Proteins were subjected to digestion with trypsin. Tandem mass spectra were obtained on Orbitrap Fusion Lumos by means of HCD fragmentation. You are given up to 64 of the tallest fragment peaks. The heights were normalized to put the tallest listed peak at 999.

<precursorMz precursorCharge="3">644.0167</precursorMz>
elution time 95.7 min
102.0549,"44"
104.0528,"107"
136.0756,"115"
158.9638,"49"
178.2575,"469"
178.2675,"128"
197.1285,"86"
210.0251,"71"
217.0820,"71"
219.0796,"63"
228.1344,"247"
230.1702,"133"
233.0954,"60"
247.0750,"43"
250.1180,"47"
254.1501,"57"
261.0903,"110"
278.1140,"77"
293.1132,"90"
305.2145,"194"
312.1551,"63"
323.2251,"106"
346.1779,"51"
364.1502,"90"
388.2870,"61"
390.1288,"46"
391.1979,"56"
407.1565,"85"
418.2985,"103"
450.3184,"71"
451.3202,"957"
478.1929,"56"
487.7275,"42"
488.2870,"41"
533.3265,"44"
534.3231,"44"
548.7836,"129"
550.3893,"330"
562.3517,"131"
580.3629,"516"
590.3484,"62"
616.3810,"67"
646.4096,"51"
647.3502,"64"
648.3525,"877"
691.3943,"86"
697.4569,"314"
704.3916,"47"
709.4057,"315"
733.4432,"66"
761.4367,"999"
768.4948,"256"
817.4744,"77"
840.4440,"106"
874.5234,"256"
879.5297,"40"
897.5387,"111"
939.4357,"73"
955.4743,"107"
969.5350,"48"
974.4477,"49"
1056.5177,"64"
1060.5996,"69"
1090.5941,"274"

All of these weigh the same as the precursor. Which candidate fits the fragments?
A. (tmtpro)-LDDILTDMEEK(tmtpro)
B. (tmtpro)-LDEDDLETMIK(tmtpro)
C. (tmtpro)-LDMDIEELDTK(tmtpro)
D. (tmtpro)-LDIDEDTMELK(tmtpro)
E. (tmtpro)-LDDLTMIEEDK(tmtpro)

(tmtpro)-LDDILTDMEEK(tmtpro), labeled A.

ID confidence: 0.99
Ions assigned: 102.0549 = imm E, 104.0528 = imm M, 217.0820 = int(TD), 219.0796 = int(DM-CO), 233.0954 = int(ME-CO), 247.0750 = int(DM), 261.0903 = int(ME), 305.2145 = intact tag, 418.2985 = b1, 451.3202 = y1, 533.3265 = b2, 562.3517 = y2-H2O, 580.3629 = y2, 648.3525 = b3, 691.3943 = y3-H2O, 709.4057 = y3, 733.4432 = a4, 761.4367 = b4, 840.4440 = y4, 874.5234 = b5, 955.4743 = y5, 1056.5177 = y6, 1090.5941 = b7